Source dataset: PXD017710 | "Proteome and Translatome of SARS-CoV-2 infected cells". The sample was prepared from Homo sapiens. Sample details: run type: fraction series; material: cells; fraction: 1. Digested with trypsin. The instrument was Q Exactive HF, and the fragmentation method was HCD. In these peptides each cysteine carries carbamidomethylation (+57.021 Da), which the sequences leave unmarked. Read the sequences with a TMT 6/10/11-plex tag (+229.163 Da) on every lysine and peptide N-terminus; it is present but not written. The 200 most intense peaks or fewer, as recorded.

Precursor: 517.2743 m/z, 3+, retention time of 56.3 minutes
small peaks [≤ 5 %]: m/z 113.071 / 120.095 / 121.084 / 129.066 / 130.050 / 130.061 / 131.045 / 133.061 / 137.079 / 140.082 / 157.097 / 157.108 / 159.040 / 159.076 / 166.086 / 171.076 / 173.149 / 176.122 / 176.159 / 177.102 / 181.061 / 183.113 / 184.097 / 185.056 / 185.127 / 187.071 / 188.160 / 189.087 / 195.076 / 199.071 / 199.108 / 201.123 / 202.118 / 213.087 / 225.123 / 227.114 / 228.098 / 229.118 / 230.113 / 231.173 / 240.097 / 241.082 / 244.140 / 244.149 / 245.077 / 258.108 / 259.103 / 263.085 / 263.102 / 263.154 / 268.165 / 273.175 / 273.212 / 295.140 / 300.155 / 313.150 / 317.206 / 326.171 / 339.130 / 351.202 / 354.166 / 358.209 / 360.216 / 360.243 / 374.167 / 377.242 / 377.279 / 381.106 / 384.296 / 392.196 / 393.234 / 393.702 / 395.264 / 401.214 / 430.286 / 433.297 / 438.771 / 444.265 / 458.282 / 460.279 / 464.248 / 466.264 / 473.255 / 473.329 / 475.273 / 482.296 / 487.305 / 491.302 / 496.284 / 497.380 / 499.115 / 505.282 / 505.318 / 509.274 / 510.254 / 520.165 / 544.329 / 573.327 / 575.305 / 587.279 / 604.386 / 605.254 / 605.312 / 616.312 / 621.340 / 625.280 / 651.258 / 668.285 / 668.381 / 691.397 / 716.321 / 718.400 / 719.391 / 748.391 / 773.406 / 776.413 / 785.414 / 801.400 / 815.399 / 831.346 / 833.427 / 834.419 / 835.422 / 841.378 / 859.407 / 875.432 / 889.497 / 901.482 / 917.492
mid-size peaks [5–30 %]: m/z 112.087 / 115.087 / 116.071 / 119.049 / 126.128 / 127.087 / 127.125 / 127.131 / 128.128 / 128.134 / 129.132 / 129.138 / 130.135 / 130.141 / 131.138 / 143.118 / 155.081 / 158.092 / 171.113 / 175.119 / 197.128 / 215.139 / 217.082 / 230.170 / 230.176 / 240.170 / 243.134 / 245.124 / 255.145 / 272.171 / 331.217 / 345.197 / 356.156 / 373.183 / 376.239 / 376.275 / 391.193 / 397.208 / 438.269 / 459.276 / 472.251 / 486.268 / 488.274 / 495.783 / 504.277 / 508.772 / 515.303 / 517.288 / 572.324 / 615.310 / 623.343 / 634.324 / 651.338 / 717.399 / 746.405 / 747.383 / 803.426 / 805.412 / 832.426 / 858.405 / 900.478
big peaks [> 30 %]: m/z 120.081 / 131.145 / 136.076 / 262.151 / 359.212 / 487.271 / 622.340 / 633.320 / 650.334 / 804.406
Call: EQYPGIEIESR (99%)
Formula: C65[13C]4H109N16[15N]O23
Calculated mass: 1548.7987 Da
Error: +1.5 ppm
Matched intensity: 67%
Bonds covered: 10 of 10
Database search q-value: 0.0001
Neutral mass: 1548.801 Da
Matched peaks: b2 487.271, tag reporter 131.145, immonium Y 136.076, b1 359.212, b3 650.334, y2 262.151, a3 622.340, y5 633.320, b5 804.406, cleaved tag 230.170, tag reporter 126.128, y1 175.119, y7 803.426, a2 459.276, y4 504.277, int. PG 155.081, y1-17 158.092, int. IE-28 215.139, y8 900.478, b3 isotope 651.338, b2 isotope 488.274, y2-17 245.124, a1 331.217, int. IE 243.134, tag reporter 128.128, tag reporter 129.132, tag reporter 130.135, y3 391.193, tag reporter 127.125, y5-18 615.310, tag reporter 127.131, tag reporter 129.138, tag reporter 128.134, tag reporter 130.141, y6 746.405, b5 isotope 805.412, tag reporter 131.138, a3 isotope 623.343, int. GI-28 143.118, y5 isotope 634.324, int. ES 217.082, b4 747.383, y4-18 486.268, int. GI 171.113, int. PG-28 127.087, int. PGIE 397.208, immonium R-17 112.087, y3-18 373.183, int. GIE 300.155, int. ES-18 199.071, int. PGI 268.165, y8 isotope 901.482, immonium Y isotope 137.079, a5 776.413, y4 isotope 505.282, b1 isotope 360.216, int. IE-18 225.123, y3-17 374.167, y7-18 785.414, a2 isotope 460.279, y2-18 244.140, b6 917.492, y2 isotope 263.154, y5-18 isotope 616.312, int. ES-28 189.087, y1-18 157.108, y3 isotope 392.196, a6 889.497, cleaved tag isotope 231.173, y7-17(2+) 393.702, y1 isotope 176.122, b4 isotope 748.391
Likely also present: DLGGFDEDAEPR (3+), giving y2 272.171, y3 401.214, b2 458.282, y4 472.251, b3 515.303, b4 572.324, y5 587.279, y6 716.321, b5 719.391, y7 831.346, b6 834.419